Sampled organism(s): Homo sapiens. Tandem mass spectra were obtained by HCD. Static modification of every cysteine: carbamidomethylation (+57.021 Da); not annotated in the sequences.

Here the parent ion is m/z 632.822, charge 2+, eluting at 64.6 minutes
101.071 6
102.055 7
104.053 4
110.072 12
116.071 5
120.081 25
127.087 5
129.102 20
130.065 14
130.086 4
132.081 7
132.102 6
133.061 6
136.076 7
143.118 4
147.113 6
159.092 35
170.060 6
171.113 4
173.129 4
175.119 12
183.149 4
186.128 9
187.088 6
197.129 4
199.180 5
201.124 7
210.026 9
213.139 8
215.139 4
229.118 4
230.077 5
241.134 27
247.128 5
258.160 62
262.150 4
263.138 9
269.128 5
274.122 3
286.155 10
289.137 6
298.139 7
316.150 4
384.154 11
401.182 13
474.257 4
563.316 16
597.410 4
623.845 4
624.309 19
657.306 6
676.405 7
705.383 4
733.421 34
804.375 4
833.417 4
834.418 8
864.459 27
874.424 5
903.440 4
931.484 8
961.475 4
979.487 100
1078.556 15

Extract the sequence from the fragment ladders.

Precursor at m/z 632.822 and 2+, hence neutral mass 1263.629 Da.

Reading from the C-terminal end, the y series starts at water plus a proton (19.018):
y1 175.119: +156.101 = R
y2 262.150: +87.031 = S
y? 563.316: +301.166 = a stretch that the mass alone does not identify
y? 676.405: +113.089 = L/I
y? 733.421: +57.016 = G
y? 864.459: +131.038 = M
y? 979.487: +115.028 = D
y? 1078.556: +99.069 = V
Difference between MH+ and the last y ion: 186.08 = W

Series: b; read from: N-terminus; start: a proton (1.007):
b2 286.155: +285.148 = a gap that could be E + R, or V + W
b3 401.182: +115.027 = D

So far the sequence reads WVDMGL[gap 301.166]SR, with masses in place of the unread parts. L stands for leucine or isoleucine, which have the same mass.

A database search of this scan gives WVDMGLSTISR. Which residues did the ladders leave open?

The gap of 301.166 is STI, calculated 301.164.
The peptide's calculated mass is 1263.628 Da.

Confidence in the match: high
What each peak is: 979.49 is y9+, 258.16 is a2+, 159.09 is imm W, 733.42 is y7+, 864.46 is y8+, 624.31 is precursor-NH3++, 563.32 is y5+, 1078.56 is y10+, 401.18 is b3+, 175.12 is y1+, 286.16 is b2+, 201.12 is internal-LS, 676.41 is y6+, 173.13 is internal-LS-CO, 262.15 is y2+, 215.14 is internal-TI, 104.05 is imm M, 197.13 is internal-TI-H2O, 961.48 is y9-H2O+, 171.11 is internal-GL, 143.12 is internal-GL-CO